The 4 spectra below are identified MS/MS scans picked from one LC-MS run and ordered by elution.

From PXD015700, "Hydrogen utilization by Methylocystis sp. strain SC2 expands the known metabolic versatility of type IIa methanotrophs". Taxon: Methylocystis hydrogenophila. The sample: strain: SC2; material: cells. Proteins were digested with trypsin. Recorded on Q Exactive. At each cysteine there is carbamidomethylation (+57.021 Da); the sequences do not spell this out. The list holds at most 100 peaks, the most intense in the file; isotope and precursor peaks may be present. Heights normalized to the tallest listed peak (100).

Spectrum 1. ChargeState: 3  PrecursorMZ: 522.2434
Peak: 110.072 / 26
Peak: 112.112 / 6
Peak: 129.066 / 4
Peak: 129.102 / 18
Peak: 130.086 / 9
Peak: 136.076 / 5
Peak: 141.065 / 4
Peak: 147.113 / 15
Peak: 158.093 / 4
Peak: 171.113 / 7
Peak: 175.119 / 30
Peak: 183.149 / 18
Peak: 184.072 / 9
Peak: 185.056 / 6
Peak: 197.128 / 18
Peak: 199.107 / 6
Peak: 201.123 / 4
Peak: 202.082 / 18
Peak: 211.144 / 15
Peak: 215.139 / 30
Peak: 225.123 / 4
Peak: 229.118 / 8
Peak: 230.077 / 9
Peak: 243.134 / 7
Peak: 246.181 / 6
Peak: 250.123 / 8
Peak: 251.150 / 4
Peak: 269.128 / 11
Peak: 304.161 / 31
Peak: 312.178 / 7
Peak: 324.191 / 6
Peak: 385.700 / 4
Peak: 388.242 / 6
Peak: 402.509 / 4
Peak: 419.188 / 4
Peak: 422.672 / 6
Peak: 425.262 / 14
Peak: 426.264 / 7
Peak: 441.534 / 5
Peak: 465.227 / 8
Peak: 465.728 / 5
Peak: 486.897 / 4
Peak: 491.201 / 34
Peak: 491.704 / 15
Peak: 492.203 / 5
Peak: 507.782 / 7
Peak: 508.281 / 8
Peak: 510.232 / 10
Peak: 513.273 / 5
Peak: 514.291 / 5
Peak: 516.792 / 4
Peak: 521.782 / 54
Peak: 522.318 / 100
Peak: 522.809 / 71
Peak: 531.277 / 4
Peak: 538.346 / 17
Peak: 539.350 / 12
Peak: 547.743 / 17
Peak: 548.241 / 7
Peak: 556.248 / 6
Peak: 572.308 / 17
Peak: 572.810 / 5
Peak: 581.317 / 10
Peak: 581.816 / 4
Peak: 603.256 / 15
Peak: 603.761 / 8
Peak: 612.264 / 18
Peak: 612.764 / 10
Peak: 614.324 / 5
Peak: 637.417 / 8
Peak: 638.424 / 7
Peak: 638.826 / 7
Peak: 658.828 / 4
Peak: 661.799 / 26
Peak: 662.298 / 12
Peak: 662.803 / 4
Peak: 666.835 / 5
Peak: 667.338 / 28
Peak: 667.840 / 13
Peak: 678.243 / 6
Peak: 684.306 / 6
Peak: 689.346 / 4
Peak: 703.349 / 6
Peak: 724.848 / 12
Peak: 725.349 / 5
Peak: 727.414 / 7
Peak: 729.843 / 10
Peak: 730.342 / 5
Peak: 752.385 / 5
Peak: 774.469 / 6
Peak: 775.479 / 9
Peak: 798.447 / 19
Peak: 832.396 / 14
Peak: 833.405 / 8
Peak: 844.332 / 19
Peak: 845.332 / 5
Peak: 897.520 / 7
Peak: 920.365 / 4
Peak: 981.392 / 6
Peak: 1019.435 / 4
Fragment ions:
175.119,y1
304.161,y2
419.188,y3
556.248,y4
684.306,y5
844.332,y6
422.672,y6++
981.392,y7
491.201,y7++
547.743,y8++
612.264,y9++
661.799,y10++
441.534,y10+++
243.134,b2
158.093,y1-NH3
603.256,y9-H2O++
225.123,b2-H2O
324.191,b3-H2O
215.139,a2
110.072,Imm-H
491.704,y7++ isotope
492.203,y7++ 2nd isotope
548.241,y8++ isotope
603.761,y9-H2O++ isotope
612.764,y9++ isotope
662.298,y10++ isotope
662.803,y10++ 2nd isotope
845.332,y6 isotope
Best match: ELVEIHCQHDER
Chance of being right: 0.99
PTMs: only the fixed ones | Precursor error: -1.0 ppm | Source protein: DNA repair protein RecN (recN, A0A3G8M4S2)

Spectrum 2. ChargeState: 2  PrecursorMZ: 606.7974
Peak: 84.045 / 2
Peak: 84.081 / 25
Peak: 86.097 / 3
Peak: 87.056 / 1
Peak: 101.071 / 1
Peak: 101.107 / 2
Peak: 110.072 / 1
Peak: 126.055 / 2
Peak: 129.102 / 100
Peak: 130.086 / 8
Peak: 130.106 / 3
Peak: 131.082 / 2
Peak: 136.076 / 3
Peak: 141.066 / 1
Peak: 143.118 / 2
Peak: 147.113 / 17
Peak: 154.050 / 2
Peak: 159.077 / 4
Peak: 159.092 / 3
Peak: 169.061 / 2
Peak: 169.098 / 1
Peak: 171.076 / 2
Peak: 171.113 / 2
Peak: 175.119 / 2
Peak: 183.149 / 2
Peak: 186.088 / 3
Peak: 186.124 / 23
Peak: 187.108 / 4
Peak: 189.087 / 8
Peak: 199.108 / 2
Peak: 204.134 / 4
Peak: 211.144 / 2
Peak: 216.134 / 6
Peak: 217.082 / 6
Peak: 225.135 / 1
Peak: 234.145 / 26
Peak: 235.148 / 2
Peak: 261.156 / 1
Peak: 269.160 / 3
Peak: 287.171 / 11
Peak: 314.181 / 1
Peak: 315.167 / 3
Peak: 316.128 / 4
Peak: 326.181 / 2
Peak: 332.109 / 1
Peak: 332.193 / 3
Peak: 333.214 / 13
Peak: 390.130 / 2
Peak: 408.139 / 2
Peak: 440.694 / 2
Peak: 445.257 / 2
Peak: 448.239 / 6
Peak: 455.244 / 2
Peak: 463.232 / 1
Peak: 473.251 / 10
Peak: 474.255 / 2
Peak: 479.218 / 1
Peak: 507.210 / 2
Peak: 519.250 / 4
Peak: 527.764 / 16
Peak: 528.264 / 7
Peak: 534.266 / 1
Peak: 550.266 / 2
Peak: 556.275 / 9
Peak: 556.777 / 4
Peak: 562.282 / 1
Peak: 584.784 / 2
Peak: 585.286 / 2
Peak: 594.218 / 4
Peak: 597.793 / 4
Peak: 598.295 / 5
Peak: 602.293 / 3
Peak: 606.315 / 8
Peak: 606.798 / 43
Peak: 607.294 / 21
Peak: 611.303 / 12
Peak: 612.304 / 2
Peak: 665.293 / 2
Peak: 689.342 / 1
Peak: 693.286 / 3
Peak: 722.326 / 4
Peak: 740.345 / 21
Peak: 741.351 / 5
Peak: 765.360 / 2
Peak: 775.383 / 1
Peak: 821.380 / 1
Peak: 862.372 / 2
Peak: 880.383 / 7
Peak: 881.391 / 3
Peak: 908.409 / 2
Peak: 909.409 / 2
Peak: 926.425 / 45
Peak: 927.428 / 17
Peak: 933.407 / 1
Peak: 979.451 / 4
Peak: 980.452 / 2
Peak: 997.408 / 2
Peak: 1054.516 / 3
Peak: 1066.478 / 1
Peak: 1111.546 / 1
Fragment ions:
147.113,y1
234.145,y2
333.214,y3
448.239,y4
611.303,y5
740.345,y6
926.425,y7
1054.516,y8
527.764,y8++
1111.546,y9
556.275,y9++
159.077,b2
287.171,b3
473.251,b4
602.293,b5
765.360,b6
880.383,b7
440.694,b7++
979.451,b8
1066.478,b9
129.102,y1-H2O
130.086,y1-NH3
216.134,y2-H2O
908.409,y7-H2O
519.250,y8-NH3++
141.066,b2-H2O
269.160,b3-H2O
455.244,b4-H2O
862.372,b7-H2O
131.082,a2
445.257,a4
597.793,prec-H2O++
606.798,prec++
169.098,internal-VS-H2O
186.124,internal-GK
187.108,internal-VS
316.128,internal-WE
390.130,internal-EYD-H2O
408.139,internal-EYD
507.210,internal-EYDV
594.218,internal-WEYD
84.045,Imm-E-H2O
84.081,Imm-K-NH3
101.107,Imm-K
136.076,Imm-Y
159.092,Imm-W
130.106,y1-H2O isotope
235.148,y2 isotope
474.255,b4 isotope
528.264,y8++ isotope
556.777,y9++ isotope
598.295,prec-H2O++ isotope
612.304,y5 isotope
741.351,y6 isotope
881.391,b7 isotope
909.409,y7-H2O isotope
927.428,y7 isotope
980.452,b8 isotope
Best match: TGKWEYDVSK
Chance of being right: 0.99
PTMs: none | Precursor error: -1.7 ppm

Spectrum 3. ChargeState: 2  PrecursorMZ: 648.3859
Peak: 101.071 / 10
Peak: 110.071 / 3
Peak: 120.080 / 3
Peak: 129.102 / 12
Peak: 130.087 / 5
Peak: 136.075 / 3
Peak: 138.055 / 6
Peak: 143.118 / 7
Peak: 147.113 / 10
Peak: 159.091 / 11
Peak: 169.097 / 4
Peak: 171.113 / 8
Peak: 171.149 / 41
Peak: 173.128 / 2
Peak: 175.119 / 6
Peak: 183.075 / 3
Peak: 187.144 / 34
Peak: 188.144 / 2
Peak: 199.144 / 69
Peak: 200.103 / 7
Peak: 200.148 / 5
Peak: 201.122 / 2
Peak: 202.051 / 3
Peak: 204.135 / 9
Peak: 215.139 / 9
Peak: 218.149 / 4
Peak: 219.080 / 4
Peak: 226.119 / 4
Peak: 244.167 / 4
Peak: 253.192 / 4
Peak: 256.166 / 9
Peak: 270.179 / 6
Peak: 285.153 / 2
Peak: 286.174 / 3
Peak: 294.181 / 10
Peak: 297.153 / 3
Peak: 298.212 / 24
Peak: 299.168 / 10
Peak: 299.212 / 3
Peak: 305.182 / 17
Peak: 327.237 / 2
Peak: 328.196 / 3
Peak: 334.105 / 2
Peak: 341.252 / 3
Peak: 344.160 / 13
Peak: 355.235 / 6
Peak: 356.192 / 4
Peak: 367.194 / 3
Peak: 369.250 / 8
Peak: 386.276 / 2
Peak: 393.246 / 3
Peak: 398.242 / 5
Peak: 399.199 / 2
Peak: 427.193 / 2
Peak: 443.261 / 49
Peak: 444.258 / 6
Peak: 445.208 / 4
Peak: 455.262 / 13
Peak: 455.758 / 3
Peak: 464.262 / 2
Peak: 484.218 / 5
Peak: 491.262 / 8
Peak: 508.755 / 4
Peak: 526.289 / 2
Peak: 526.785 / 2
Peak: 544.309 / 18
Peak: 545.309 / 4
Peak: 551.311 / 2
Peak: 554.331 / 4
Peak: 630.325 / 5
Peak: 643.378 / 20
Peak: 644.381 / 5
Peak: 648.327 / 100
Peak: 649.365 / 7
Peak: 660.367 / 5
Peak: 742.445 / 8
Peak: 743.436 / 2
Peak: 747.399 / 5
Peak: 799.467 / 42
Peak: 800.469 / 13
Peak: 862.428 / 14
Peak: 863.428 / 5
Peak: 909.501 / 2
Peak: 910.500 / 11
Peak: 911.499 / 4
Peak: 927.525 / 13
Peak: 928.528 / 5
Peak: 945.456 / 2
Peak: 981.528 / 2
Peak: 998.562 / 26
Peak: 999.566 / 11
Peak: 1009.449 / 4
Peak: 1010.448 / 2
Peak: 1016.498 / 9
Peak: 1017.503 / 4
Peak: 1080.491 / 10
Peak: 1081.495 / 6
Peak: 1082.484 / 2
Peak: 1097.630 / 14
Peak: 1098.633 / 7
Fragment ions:
147.113,y1
218.149,y2
443.261,y4
544.309,y5
643.378,y6
742.445,y7
799.467,y8
927.525,y9
464.262,y9++
998.562,y10
1097.630,y11
199.144,b2
298.212,b3
369.250,b4
554.331,b6
129.102,y1-H2O
130.087,y1-NH3
201.122,y2-NH3
328.196,y3-H2O
910.500,y9-NH3
455.262,y9-H2O++
455.758,y9-NH3++
981.528,y10-NH3
171.149,a2
341.252,a4
143.118,internal-VA-CO
171.113,internal-VA
200.103,internal-AQ
226.119,internal-PQ
256.166,internal-GVV
270.179,internal-VVA
297.153,internal-PQA
356.192,internal-VAQG
398.242,internal-VVAQ
101.071,Imm-Q
200.148,b2 isotope
299.212,b3 isotope
545.309,y5 isotope
644.381,y6 isotope
800.469,y8 isotope
911.499,y9-NH3 isotope
928.528,y9 isotope
999.566,y10 isotope
1098.633,y11 isotope
Best match: VVVAQGVVTPQAK
Chance of being right: 0.99
PTMs: none | Precursor error: -2.8 ppm | Source protein: C-type cytochrome biogenesis protein CcmI (ccmI, A0ABX6EKK6)

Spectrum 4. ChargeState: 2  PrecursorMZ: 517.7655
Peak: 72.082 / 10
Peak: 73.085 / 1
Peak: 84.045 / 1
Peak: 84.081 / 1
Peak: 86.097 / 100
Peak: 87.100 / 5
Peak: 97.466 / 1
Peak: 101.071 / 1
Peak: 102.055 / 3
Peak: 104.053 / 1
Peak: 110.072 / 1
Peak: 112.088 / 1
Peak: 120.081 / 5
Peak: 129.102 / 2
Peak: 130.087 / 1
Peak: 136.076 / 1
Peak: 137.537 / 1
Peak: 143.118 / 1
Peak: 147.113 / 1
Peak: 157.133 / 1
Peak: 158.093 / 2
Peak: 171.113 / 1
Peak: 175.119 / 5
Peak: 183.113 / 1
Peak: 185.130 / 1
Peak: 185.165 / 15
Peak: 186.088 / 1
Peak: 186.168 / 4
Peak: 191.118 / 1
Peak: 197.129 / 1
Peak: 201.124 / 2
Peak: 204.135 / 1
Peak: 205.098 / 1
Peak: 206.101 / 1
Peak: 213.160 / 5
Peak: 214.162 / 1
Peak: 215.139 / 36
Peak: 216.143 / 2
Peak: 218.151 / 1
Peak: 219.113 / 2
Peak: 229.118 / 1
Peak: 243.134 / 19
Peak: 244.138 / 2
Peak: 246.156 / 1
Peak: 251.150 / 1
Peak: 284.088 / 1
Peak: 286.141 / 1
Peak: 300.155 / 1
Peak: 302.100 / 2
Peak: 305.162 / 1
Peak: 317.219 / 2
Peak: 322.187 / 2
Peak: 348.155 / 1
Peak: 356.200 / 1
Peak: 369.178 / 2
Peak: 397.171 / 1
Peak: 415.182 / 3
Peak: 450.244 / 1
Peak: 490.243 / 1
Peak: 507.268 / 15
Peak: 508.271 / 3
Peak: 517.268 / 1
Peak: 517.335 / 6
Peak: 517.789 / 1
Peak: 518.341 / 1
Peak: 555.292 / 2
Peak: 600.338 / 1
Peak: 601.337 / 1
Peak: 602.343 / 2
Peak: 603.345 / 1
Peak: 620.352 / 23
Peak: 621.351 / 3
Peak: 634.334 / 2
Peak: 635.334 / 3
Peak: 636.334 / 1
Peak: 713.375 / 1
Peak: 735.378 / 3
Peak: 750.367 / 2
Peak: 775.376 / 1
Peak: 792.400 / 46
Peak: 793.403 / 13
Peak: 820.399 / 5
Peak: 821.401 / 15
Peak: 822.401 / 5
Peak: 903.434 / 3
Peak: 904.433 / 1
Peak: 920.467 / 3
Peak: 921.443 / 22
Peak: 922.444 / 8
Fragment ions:
175.119,y1
322.187,y2
450.244,y3
507.268,y4
620.352,y5
735.378,y6
792.400,y7
921.443,y8
243.134,b2
300.155,b3
415.182,b4
158.093,y1-NH3
305.162,y2-NH3
490.243,y4-NH3
775.376,y7-NH3
903.434,y8-H2O
397.171,b4-H2O
215.139,a2
143.118,internal-IG-CO
171.113,internal-IG
186.088,internal-GQ
201.124,internal-DI-CO
229.118,internal-DI
284.088,internal-EGD-H2O
286.141,internal-GDI
302.100,internal-EGD
84.045,Imm-E-H2O
86.097,Imm-L/I
101.071,Imm-Q
102.055,Imm-E
112.088,Imm-R-NH3
120.081,Imm-F
87.100,Imm-L/I isotope
216.143,a2 isotope
244.138,b2 isotope
508.271,y4 isotope
621.351,y5 isotope
793.403,y7 isotope
904.433,y8-H2O isotope
922.444,y8 isotope
Best match: IEGDIGQFR
Chance of being right: 0.99
PTMs: none | Precursor error: -2.7 ppm